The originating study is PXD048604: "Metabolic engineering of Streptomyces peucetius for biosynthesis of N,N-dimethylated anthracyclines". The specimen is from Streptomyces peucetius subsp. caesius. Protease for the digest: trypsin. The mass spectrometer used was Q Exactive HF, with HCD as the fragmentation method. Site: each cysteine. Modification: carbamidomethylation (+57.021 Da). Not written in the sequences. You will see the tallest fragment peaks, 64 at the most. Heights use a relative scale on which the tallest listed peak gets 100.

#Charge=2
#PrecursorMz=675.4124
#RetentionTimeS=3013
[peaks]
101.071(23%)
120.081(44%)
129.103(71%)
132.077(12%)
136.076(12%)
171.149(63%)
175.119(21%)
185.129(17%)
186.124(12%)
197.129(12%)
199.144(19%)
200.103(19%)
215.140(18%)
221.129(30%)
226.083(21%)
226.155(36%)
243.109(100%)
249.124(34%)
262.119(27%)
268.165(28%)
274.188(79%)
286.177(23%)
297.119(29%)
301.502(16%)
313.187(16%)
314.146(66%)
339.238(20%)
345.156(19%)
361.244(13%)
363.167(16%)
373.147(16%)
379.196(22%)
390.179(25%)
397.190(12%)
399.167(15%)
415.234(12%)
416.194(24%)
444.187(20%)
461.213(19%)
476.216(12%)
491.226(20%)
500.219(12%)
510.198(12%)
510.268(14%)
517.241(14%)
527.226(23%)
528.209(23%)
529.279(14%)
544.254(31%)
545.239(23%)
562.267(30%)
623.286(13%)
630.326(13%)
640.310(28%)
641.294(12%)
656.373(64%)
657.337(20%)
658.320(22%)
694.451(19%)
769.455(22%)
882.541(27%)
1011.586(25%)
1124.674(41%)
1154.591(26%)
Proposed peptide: PKLELLPAVDVR [0.99]
Modified residues: none
Calculated monoisotopic mass: 1348.8078 Da
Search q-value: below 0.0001
Protein match: Phosphoribosyl isomerase A (priA, A0ABY6I3N4)
Protein positions: 2-13
Precursor neutral mass: 1348.810 Da
Order taken from the database: P1-K2, P7-D10
Ions assigned: 175.12: y1, 226.16: b2, 268.17: PAV internal, 274.19: y2, 339.24: b3, 656.37: y6, 694.45: b6, 769.46: y7, 882.54: y8, 1011.59: y9, 1124.67: y10